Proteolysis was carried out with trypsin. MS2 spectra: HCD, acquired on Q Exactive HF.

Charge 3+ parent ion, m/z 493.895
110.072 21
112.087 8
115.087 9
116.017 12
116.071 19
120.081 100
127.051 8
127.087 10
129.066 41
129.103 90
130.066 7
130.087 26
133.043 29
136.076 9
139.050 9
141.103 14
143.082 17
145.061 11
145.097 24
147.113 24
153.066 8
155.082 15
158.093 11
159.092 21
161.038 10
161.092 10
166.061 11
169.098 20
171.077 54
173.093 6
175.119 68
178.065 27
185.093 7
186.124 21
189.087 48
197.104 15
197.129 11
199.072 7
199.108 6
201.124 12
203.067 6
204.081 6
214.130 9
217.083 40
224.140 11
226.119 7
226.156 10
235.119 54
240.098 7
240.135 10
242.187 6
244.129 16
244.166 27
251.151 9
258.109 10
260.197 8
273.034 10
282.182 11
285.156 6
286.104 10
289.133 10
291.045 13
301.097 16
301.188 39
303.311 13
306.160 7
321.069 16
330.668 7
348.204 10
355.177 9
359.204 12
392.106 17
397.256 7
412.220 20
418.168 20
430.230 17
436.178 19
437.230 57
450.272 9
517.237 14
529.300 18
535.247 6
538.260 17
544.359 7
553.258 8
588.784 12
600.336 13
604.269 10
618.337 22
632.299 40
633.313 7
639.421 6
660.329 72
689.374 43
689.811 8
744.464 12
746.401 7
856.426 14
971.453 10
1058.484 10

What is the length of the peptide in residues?
13 residues.

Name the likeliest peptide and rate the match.
- TDSTSDGRPAWMR [99%]

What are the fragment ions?
immonium R-NH3 at 112.087, y1-NH3 at 158.093, immonium W at 159.092, y1 at 175.119, a2 at 189.087, b2-H2O at 199.072, b2 at 217.083, b3-H2O at 286.104, y2-NH3 at 289.133, y2 at 306.160, y5++ at 330.668, internal-PAW at 355.177, y7++ at 437.230, y9++ at 538.260, y10++ at 588.784, y11++ at 632.299, y5 at 660.329, y12++ at 689.811, y7-NH3 at 856.426, y8-NH3 at 971.453, y9-NH3 at 1058.484